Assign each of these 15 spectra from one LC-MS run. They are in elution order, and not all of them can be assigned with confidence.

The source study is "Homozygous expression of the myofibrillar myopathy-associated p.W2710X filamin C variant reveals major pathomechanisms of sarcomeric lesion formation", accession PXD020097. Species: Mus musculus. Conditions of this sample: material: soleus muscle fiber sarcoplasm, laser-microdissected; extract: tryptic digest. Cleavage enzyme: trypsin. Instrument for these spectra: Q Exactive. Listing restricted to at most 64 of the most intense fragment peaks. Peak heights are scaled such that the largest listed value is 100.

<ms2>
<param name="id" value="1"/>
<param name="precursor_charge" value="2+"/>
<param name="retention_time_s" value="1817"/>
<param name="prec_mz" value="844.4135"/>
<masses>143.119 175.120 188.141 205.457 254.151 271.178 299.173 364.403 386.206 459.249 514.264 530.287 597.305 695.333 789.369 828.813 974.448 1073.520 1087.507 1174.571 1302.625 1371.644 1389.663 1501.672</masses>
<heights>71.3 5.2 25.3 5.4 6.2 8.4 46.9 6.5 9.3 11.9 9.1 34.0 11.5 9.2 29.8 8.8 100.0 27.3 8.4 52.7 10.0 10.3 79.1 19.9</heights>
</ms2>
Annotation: 143.119 is a_1; 175.120 is y_1; 271.178 is a_2; 299.173 is b_2; 386.206 is b_3; 459.249 is y_3; 514.264 is b_4; 530.287 is y_4; 597.305 is b_5-H2O; 695.333 is y_13^2; 789.369 is y_7; 974.448 is y_9; 1073.520 is y_10; 1174.571 is y_11; 1302.625 is y_12; 1371.644 is y_13-H2O; 1389.663 is y_13
Top candidate: (cam)-IQSQTVGQGSDAHFR [55%]

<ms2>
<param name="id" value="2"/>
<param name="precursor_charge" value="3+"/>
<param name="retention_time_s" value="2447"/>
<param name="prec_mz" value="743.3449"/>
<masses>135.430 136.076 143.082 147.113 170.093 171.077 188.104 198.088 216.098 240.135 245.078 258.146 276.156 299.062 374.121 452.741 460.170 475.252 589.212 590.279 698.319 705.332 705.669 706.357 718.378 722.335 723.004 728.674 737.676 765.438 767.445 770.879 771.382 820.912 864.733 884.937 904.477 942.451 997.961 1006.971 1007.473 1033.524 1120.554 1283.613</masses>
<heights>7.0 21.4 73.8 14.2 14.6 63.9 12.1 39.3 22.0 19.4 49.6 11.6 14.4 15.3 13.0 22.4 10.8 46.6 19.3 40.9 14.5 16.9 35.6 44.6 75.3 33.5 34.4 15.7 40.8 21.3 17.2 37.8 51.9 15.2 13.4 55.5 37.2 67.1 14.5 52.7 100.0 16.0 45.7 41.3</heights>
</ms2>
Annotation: 136.076 is immonium Y; 147.113 is y_1; 188.104 is a_2; 198.088 is b_2-H2O; 216.098 is b_2; 245.078 is int. ED; 258.146 is y_2-H2O; 276.156 is y_2; 374.121 is int. EDE; 452.741 is y_8^2; 460.170 is b_4; 475.252 is y_4; 589.212 is b_5; 590.279 is y_5; 705.332 is y_18^3; 705.669 is y_18^3 13C; 706.357 is y_12^2; 718.378 is y_6; 737.676 is p-NH3^3; 770.879 is y_13^2; 771.382 is y_13^2 13C; 884.937 is y_15^2; 904.477 is y_8; 942.451 is y_16^2; 997.961 is y_17-H2O^2; 1006.971 is y_17^2; 1007.473 is y_17^2 13C; 1033.524 is y_9; 1120.554 is y_10; 1283.613 is y_11
Top candidate: (cam)-GTEDEVEKYSESVKDAQEK [65%]

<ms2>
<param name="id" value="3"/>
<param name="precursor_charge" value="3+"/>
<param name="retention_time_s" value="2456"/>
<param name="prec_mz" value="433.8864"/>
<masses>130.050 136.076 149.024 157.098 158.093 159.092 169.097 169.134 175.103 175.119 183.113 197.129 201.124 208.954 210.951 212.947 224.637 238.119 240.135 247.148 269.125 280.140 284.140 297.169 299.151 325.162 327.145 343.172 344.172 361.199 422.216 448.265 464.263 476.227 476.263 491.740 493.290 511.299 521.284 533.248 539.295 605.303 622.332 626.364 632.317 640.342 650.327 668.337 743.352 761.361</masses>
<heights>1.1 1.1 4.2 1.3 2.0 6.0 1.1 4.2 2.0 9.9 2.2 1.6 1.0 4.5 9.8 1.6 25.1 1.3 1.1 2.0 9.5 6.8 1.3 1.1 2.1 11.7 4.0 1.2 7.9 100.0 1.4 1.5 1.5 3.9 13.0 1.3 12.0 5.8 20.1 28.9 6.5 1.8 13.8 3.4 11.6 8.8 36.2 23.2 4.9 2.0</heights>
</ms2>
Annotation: 157.098 is int. VG; 158.093 is y_1-NH3; 159.092 is immonium W; 169.134 is int. PV-CO; 175.119 is y_1; 197.129 is int. PV; 325.162 is b_2-H2O; 343.172 is b_2; 344.172 is y_2-NH3; 361.199 is y_2; 422.216 is b_3-H2O; 476.227 is y_3; 511.299 is a_4; 521.284 is b_4-H2O; 533.248 is y_4; 539.295 is b_4; 632.317 is y_5; 640.342 is a_5; 650.327 is b_5-H2O; 668.337 is b_5; 743.352 is y_6-H2O; 761.361 is y_6
Top candidate: (cam)-ERPVEVGDWR [70%]

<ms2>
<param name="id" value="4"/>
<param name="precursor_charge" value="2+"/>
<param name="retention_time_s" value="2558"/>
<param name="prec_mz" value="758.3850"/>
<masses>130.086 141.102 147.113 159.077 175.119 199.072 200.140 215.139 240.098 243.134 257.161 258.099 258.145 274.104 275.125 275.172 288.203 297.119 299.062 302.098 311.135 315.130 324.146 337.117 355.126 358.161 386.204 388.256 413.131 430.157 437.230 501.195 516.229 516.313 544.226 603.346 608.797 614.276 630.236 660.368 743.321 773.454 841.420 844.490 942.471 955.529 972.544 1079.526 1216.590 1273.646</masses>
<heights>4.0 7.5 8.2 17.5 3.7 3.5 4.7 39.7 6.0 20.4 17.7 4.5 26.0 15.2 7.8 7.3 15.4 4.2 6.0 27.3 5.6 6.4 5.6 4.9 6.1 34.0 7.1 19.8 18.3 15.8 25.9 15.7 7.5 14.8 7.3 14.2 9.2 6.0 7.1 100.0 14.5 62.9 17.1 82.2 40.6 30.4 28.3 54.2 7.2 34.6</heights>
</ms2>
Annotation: 130.086 is y_1-NH3; 147.113 is y_1; 215.139 is a_2; 243.134 is b_2; 257.161 is y_2-H2O; 258.145 is y_2-NH3; 274.104 is int. DE(cam)-CO; 275.172 is y_2; 297.119 is int. E(cam)Q-H2O; 302.098 is int. DE(cam); 315.130 is int. E(cam)Q; 358.161 is b_3; 386.204 is int. LGSQ; 388.256 is y_3; 430.157 is int. DE(cam)Q; 501.195 is int. DE(cam)QA; 516.229 is a_4; 516.313 is y_4; 544.226 is b_4; 603.346 is y_5; 660.368 is y_6; 743.321 is b_6; 773.454 is y_7; 844.490 is y_8; 955.529 is y_9-NH3; 972.544 is y_9; 1273.646 is y_11
Top candidate: IEDE(cam)QALGSQLQK [75%]

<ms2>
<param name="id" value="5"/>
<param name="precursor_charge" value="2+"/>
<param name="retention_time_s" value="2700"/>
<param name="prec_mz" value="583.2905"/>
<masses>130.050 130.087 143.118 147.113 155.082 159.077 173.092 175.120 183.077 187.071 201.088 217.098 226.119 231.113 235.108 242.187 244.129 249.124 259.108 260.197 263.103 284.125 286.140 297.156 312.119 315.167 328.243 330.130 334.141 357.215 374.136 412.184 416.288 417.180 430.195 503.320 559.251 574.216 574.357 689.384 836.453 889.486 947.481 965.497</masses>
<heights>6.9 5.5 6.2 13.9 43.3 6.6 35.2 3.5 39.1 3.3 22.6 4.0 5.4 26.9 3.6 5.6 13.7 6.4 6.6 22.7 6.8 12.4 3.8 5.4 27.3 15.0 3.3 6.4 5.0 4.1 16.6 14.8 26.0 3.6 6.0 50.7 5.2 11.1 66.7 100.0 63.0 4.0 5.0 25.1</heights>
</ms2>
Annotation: 130.087 is y_1-NH3; 147.113 is y_1; 159.077 is int. AS; 173.092 is a_2; 183.077 is b_2-H2O; 187.071 is int. DA; 201.088 is b_2; 226.119 is int. SK(fo)-H2O; 235.108 is int. FD-CO; 242.187 is y_2-H2O; 244.129 is int. SK(fo); 260.197 is y_2; 263.103 is int. FD; 297.156 is int. ASK(fo)-H2O; 312.119 is b_3-H2O; 315.167 is int. ASK(fo); 330.130 is b_3; 334.141 is int. FDA; 357.215 is int. SK(fo)I; 416.288 is y_3; 430.195 is int. DASK(fo); 503.320 is y_4; 574.216 is b_5-H2O; 574.357 is y_5; 689.384 is y_6; 836.453 is y_7; 947.481 is y_8-H2O; 965.497 is y_8
Top candidate: EAEFDASK(fo)IK [90%]
Molecular formula: C51H80N12O19; Theoretical neutral mass: 1164.5663 Da; Backbone bonds with an ion: 8 of 9; Protein's organism: Mus musculus

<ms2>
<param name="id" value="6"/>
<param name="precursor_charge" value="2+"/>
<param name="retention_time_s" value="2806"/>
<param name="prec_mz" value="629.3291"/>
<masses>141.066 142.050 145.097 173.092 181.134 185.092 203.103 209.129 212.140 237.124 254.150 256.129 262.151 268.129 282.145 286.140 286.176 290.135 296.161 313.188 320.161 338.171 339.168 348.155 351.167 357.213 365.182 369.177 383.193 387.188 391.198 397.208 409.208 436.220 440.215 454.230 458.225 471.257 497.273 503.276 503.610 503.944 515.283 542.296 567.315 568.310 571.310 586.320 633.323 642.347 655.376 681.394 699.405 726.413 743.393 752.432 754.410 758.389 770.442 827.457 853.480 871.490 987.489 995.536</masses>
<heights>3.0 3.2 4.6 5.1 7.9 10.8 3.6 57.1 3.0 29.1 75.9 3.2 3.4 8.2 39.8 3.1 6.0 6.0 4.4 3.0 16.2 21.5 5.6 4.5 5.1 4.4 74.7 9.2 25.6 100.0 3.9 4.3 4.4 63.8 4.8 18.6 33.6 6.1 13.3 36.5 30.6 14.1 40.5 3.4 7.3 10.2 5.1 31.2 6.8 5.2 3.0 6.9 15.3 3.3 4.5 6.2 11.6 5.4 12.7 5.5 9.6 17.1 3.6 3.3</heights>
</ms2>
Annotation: nothing assigned
Top candidate: unassigned

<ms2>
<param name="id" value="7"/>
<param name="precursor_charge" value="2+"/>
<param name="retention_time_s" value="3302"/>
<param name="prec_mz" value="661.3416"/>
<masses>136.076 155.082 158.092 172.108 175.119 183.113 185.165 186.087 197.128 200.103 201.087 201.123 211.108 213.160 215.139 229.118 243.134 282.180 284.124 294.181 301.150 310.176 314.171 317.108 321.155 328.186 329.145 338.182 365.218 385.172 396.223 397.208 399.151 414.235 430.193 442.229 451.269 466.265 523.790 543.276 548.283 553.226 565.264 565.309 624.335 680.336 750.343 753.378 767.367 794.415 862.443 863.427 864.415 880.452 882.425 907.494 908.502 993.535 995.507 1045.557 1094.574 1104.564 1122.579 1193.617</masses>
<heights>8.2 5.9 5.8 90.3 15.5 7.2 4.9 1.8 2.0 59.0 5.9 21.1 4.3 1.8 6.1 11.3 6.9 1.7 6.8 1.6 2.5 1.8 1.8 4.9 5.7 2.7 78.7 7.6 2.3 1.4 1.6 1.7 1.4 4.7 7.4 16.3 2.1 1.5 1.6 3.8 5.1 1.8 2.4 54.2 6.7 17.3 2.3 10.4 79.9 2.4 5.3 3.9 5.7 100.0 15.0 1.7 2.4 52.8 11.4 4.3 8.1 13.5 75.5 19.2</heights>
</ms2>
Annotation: 136.076 is immonium Y; 158.092 is y_1-NH3; 172.108 is a_2; 175.119 is y_1; 183.113 is int. LS-H2O; 200.103 is b_2; 201.087 is int. AE; 201.123 is int. LS; 215.139 is int. EI-CO; 243.134 is int. EI; 301.150 is a_3; 314.171 is int. AEI; 317.108 is int. SDN; 321.155 is y_2-NH3; 329.145 is b_3; 338.182 is y_2; 414.235 is a_4; 430.193 is int. LSDN; 442.229 is b_4; 451.269 is y_3; 548.283 is y_4-NH3; 565.309 is y_4; 624.335 is b_6-H2O; 680.336 is y_5; 750.343 is y_6-NH3; 767.367 is y_6; 862.443 is y_7-H2O; 863.427 is y_7-NH3; 880.452 is y_7; 993.535 is y_8; 1104.564 is y_9-H2O; 1122.579 is y_9; 1193.617 is y_10
Top candidate: (cam)-AAEILSDNIYR [90%]
Molecular formula: C57H92N16O20; Theoretical neutral mass: 1320.6674 Da; Backbone bonds with an ion: 10 of 10; Protein's organism: Mus musculus

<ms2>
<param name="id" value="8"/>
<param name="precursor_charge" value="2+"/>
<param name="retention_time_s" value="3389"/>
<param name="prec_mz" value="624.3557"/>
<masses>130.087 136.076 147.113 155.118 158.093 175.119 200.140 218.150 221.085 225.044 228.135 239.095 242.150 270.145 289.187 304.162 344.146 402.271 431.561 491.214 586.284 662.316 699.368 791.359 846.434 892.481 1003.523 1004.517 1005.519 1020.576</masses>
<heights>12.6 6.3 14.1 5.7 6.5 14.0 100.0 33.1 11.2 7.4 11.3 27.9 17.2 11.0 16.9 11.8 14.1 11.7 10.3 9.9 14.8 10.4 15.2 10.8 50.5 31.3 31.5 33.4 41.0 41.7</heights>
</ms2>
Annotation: 130.087 is y_1-NH3; 147.113 is y_1; 200.140 is a_2; 218.150 is y_2; 228.135 is b_2; 289.187 is y_3; 344.146 is int. DDL; 402.271 is y_4; 491.214 is int. DDLF; 586.284 is b_5; 699.368 is b_6; 846.434 is b_7; 892.481 is y_8; 1020.576 is y_9
Top candidate: (cam)-GLKDDLFLAAK [70%]

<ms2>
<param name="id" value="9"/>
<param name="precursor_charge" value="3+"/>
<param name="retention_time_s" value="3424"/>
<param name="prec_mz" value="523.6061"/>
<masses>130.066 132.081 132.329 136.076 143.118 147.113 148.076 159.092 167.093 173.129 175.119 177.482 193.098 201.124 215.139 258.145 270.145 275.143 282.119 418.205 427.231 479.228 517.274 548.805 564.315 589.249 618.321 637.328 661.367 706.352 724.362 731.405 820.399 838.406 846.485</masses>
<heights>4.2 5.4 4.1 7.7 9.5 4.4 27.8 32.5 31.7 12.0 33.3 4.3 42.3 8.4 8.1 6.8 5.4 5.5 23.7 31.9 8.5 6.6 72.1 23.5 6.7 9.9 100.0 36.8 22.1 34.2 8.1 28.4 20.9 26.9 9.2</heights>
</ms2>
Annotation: 167.093 is a_1; 173.129 is int. SL-CO; 175.119 is y_1; 201.124 is int. SL; 215.139 is int. LT; 282.119 is b_2; 418.205 is y_3; 517.274 is y_4; 618.321 is y_5; 637.328 is b_5; 706.352 is b_6-H2O; 724.362 is b_6; 731.405 is y_6; 820.399 is b_7-H2O; 838.406 is b_7
Top candidate: H(cam)SLELSNLTVQDR [55%] or (cam)-HSLELSNLTVQDR [15%]

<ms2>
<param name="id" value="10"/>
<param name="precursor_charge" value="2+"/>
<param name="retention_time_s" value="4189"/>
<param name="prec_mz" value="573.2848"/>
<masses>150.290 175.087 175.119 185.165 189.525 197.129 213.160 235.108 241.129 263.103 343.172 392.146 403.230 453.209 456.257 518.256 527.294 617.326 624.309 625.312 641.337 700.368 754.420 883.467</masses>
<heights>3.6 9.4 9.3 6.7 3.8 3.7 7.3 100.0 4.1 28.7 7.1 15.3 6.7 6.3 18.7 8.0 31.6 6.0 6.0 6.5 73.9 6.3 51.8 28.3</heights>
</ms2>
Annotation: 175.119 is y_1; 235.108 is a_2; 263.103 is b_2; 343.172 is y_3; 392.146 is b_3; 456.257 is y_4; 527.294 is y_5; 624.309 is y_6-NH3; 641.337 is y_6; 754.420 is y_7; 883.467 is y_8
Top candidate: DFELNALN(-nh3)AR [70%]

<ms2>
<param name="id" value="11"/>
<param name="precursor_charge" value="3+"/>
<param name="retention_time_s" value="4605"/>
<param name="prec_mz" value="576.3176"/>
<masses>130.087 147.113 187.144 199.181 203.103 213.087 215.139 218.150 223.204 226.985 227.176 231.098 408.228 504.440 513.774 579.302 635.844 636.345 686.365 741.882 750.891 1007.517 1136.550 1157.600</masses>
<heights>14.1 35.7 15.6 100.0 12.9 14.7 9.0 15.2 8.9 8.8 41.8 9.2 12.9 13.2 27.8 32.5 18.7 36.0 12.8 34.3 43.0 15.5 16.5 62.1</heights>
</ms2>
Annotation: 130.087 is y_1-NH3; 147.113 is y_1; 187.144 is int. TI-CO; 199.181 is a_2; 203.103 is int. ET-CO; 213.087 is int. ET-H2O; 215.139 is int. TI; 218.150 is y_2; 227.176 is b_2; 231.098 is int. ET; 579.302 is y_9^2; 635.844 is y_10^2; 686.365 is y_11^2; 741.882 is y_12-H2O^2; 750.891 is y_12^2; 1157.600 is y_9
Top candidate: LLETIDQLH(cam)LEFAK [30%] or LLETIDQLHLE(cam)FAK [5%]

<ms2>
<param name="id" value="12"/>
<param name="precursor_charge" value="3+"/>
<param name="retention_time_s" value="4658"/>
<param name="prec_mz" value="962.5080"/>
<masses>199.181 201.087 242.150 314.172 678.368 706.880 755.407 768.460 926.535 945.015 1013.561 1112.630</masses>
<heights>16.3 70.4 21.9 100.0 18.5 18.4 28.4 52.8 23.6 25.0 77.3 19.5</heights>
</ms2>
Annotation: 201.087 is b_2; 242.150 is int. IQ; 314.172 is b_3; 768.460 is y_6; 926.535 is y_8; 1013.561 is y_9; 1112.630 is y_10
Top candidate: AELIQVTAGDPATLEYTVSGTPELK(cam)PK [20%] or AELIQVTAGDPATLEYTVSGTPE(cam)LKPK [15%]

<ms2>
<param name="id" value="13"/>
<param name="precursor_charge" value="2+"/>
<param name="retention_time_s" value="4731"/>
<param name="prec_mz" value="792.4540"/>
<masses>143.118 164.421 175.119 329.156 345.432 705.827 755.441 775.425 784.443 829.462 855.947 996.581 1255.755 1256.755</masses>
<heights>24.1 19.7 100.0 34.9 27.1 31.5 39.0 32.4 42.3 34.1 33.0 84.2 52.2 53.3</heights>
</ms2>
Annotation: 175.119 is y_1; 329.156 is b_2; 755.441 is b_6; 829.462 is y_6; 996.581 is b_8; 1255.755 is y_10; 1256.755 is y_10 13C
Top candidate: (cam)-RDSLLIIQWNIR [35%]

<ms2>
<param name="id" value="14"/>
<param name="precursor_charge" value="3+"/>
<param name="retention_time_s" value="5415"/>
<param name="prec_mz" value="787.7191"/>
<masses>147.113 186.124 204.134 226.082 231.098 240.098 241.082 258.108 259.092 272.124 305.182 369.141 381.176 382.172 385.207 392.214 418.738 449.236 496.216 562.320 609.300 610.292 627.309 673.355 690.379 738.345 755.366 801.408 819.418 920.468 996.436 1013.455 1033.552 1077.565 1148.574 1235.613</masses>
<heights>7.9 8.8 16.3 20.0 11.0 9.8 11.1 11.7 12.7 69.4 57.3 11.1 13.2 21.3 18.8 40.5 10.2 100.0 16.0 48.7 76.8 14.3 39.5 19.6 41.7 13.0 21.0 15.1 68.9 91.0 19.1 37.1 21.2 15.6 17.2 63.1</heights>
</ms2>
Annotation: 147.113 is y_1; 186.124 is y_2-H2O; 204.134 is y_2; 226.082 is b_2-H2O; 231.098 is int. TE; 240.098 is int. QE-H2O; 241.082 is int. EE-H2O; 258.108 is int. QE; 259.092 is int. EE; 305.182 is y_3; 382.172 is b_3-H2O; 392.214 is y_4; 449.236 is y_5; 496.216 is b_4-H2O; 562.320 is y_6; 609.300 is b_5-H2O; 627.309 is b_5; 673.355 is y_7-NH3; 690.379 is y_7; 738.345 is b_6-NH3; 755.366 is b_6; 801.408 is y_8-H2O; 819.418 is y_8; 920.468 is y_9; 996.436 is b_8-NH3; 1013.455 is b_8; 1033.552 is y_10; 1148.574 is y_11; 1235.613 is y_12
Top candidate: ENK(fo)NLQEEISDLTEQLGSTGK [85%]
Molecular formula: C97H161N27O41; Theoretical neutral mass: 2360.1343 Da; Backbone bonds with an ion: 15 of 20; Protein's organism: Mus musculus

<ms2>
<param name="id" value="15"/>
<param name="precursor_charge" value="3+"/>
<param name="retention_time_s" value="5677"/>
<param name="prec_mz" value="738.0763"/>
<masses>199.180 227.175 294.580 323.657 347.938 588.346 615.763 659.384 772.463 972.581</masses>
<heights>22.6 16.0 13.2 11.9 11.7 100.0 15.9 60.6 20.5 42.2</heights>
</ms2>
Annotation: 199.180 is a_2; 227.175 is b_2; 588.346 is y_5; 659.384 is y_6; 772.463 is y_7; 972.581 is y_9
Top candidate: IILDGLDADNTVTVIAGSK(fo)LR [40%]